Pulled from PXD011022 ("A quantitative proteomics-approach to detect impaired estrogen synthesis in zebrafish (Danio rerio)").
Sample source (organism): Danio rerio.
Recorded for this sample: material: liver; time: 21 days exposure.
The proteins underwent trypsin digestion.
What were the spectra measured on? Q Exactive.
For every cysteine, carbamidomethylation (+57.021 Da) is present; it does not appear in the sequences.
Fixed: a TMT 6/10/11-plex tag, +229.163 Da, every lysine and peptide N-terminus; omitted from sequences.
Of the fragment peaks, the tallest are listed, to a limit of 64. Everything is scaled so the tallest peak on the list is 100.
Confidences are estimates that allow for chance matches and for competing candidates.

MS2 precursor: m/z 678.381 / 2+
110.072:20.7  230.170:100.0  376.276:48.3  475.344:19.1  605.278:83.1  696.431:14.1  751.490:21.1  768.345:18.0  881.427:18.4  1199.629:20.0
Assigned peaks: 230.170 tag ion, 376.276 y1, 475.344 y2, 605.278 b3, 751.490 y4, 768.345 b4, 881.427 b5
Proposed peptides: {"EMDYIVK": 0.99}
Share of listed intensity explained: 85%; Backbone bonds with an ion: 4 of 6; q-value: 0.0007; Protein match: Meckelin isoform X1 (tmem67, E9QB24); Position in protein: 878-884